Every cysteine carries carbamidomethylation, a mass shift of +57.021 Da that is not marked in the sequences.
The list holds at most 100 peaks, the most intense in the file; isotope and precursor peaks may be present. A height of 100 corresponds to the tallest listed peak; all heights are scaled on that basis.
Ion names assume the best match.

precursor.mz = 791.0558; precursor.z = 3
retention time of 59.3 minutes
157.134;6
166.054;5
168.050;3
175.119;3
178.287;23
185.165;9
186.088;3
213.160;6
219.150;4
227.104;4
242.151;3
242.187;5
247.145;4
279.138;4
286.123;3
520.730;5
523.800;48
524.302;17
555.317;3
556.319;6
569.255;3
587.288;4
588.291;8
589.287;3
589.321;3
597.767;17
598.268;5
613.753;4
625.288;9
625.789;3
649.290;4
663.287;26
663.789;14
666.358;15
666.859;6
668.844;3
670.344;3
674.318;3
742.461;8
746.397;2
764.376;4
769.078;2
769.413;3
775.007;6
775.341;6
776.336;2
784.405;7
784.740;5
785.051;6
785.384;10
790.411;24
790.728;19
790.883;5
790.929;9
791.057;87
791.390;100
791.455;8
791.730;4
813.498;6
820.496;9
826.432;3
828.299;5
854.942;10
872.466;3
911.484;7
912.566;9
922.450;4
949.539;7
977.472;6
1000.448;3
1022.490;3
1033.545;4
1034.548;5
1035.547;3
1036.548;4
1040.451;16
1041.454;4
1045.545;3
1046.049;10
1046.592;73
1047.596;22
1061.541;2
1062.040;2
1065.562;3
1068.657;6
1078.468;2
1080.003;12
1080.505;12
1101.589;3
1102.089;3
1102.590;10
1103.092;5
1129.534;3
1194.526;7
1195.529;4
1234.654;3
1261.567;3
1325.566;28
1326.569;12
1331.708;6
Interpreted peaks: {"820.496": "y7", "949.539": "y8", "1046.592": "y9", "523.800": "y9++", "589.321": "y10++", "1234.654": "y11", "1331.708": "y12", "666.358": "y12++", "1022.490": "y18++", "1080.003": "y19++", "1129.534": "y20++", "213.160": "b2", "764.376": "b7", "1040.451": "b9", "520.730": "b9++", "569.255": "b10++", "1194.526": "b11", "597.767": "b11++", "1325.566": "b12", "663.287": "b12++", "242.187": "y2-H2O", "1261.567": "b12-CH4SO", "185.165": "a2", "785.051": "prec-H2O+++", "785.384": "prec-NH3+++", "791.057": "prec+++", "227.104": "internal EP", "286.123": "internal PGM", "674.318": "internal PESFNV", "524.302": "y9++ isotope", "598.268": "b11++ isotope", "663.789": "b12++ isotope", "666.859": "y12++ isotope", "791.390": "prec+++ isotope", "791.730": "prec+++ 2nd isotope", "1041.454": "b9 isotope", "1047.596": "y9 isotope", "1080.505": "y19++ isotope", "1195.529": "b11 isotope", "1326.569": "b12 isotope"}
Proposed sequence: IVDGNHQM(ox)EPGMPESFNVLLK
P(correct): 99%
Modified residues: oxidation on M8 | Error: +4.5 ppm | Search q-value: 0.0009 | Species: Escherichia coli | Neutral mass: 2370.146 Da

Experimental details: Organism(s): Escherichia coli. The sample: fraction: peptide SEC fraction 8. Enzyme used for proteolysis: trypsin. Instrument and fragmentation method: Orbitrap Fusion Lumos, HCD.